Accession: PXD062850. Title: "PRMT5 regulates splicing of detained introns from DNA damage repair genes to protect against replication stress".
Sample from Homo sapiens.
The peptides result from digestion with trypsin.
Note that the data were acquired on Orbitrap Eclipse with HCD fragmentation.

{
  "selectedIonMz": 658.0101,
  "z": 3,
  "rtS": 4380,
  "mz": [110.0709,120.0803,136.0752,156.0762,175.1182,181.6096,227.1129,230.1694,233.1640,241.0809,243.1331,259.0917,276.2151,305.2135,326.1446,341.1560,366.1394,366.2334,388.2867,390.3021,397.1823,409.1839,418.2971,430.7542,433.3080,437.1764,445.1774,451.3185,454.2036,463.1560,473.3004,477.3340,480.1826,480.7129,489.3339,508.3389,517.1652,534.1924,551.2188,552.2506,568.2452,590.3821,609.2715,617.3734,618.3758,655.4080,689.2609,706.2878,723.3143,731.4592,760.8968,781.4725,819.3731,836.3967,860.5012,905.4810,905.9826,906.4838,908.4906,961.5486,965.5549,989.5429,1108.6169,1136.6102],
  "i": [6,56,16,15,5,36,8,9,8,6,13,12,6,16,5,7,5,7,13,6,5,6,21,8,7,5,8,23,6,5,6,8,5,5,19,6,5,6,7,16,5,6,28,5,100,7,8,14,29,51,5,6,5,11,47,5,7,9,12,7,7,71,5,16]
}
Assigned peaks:
mz,ion
156.0762,y1+
227.1129,y2+
341.1560,y3+
552.2506,y5+
609.2715,y6+
723.3143,y7+
836.3967,y8+
418.2971,b1+
489.3339,b2+
618.3758,b3+
731.4592,b4+
860.5012,b5+
989.5429,b6+
1136.6102,b7+
706.2878,y7-NH3+
819.3731,y8-NH3+
390.3021,a1+
590.3821,a3+
961.5486,a6+
1108.6169,a7+
241.0809,int EE-H2O
243.1331,int EL
259.0917,int EE
326.1446,int PNN
397.1823,int PNNA
110.0709,imm H
120.0803,imm F
305.2135,intact tag
Peptide call: (tmtpro)-LAELEEFINGPNNAH, fairly confident
Modifications: a TMTpro tag on the N-terminus
Calculated monoisotopic mass: 1971.0022 Da
Explained intensity: 67%
Source protein: Clathrin heavy chain 1 (CLTC, Q00610)
Taxon: Homo sapiens
Neutral mass: 1971.008 Da
Residues the ladder does not order: P11-N12